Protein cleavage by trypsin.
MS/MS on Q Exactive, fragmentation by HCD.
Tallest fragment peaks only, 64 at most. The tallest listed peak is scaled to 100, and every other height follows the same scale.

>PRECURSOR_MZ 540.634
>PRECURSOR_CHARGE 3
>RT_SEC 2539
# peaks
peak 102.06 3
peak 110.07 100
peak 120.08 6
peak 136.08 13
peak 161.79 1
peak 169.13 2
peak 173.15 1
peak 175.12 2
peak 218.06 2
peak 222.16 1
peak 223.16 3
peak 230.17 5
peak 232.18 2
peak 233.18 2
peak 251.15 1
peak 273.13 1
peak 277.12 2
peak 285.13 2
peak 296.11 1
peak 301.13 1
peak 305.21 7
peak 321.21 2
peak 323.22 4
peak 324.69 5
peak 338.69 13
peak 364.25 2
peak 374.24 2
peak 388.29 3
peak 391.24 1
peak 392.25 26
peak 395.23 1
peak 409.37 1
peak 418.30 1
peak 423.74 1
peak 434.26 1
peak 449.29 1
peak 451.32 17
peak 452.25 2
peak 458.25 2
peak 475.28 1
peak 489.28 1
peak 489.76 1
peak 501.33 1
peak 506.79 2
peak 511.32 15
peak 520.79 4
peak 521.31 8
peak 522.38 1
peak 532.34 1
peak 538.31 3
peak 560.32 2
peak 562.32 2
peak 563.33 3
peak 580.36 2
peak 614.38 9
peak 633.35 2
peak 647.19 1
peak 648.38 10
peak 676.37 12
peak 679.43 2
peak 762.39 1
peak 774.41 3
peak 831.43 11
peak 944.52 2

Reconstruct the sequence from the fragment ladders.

The neutral mass is 1618.880 Da for the 3+ precursor at m/z 540.634.

y series, C-terminal residue first, counted from water plus a proton (19.018):
y1 451.32: +432.30 = K(+304.21)
y2 614.38: +163.06 = Y
y3 774.41: +160.03 = C(+57.02)
y4 831.43: +57.02 = G
y5 944.52: +113.09 = L/I
Subtract the last y ion from the whole peptide (MH+): 675.37 = a gap, not read here

b series | from N-terminus | start H+ (1.007):
b1 392.25: +391.24 = S with the terminal +304.21
b3 676.37: +284.12 = a gap, perhaps F + H

That gives [TMTpro]-S(284.12 Da)LGC[Carbamidomethyl]YK[TMTpro]; these steps do not settle the rest. L stands for leucine or isoleucine, which have the same mass.

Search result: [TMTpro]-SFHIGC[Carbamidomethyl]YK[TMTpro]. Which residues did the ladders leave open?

Gap 284.12 -> FH (284.127)
Calculated mass 1618.879 Da; observed 1618.880 Da.

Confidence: very strong, 99%
Peak annotations: 451.32 y1 +K[TMTpro]; 614.38 y2 +Y; 774.41 y3 +C[Carbamidomethyl]; 831.43 y4 +G; 944.52 y5 +I; 392.25 b1 +[TMTpro]-S; 676.37 b3 +FH; 338.69 b3²⁺; 395.23 b4²⁺ +I; 423.74 b5²⁺ +G; 521.31 b2-H2O; 364.25 a1; 511.32 a2; 648.38 a3; 218.06 int. GC[Carbamidomethyl]; 223.16 int. HI-CO; 251.15 int. HI; 285.13 int. FH; 110.07 imm H; 120.08 imm F; 136.08 imm Y; 305.21 intact tag